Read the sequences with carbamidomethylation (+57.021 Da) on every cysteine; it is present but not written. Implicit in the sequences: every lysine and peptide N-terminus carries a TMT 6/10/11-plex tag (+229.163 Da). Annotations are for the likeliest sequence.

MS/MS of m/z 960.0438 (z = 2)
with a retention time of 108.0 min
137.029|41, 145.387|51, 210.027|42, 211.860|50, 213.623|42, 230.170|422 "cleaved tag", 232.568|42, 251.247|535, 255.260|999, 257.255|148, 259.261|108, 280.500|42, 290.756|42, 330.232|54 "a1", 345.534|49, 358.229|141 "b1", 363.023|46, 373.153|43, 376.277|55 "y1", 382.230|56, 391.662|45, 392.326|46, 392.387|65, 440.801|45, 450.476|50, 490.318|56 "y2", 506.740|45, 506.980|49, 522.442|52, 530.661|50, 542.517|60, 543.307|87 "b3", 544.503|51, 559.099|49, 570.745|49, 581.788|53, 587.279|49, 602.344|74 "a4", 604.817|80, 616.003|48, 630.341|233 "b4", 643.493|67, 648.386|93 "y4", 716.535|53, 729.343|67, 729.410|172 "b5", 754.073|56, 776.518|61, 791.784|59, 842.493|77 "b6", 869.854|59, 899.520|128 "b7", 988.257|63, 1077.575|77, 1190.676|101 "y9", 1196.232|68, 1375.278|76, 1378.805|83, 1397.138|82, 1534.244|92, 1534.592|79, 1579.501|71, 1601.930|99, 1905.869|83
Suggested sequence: QGQSVIGLQMGTNK [near certain]
Mods: only the fixed ones
Calculated mass: 1918.0712 Da
Precursor mass error: +1.0 ppm
Matched intensity: 27%
Bond coverage: 9 of 13
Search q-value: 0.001
Protein: Transgelin (MGAL_10B074503, A0A8B6CWL2)
Protein positions: 163-176
Species: Mytilus galloprovincialis

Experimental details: The biological source of the sample is Mytilus galloprovincialis. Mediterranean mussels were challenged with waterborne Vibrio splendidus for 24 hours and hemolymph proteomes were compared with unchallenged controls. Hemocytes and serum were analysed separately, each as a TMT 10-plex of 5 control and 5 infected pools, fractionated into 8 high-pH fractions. Conditions of this sample: run type: fraction series; material: hemocytes; tmt mix: 5 control and 5 Vibrio splendidus infected pools; fraction: high pH fraction 7. Digest: trypsin. Acquisition instrument: LTQ Orbitrap Elite.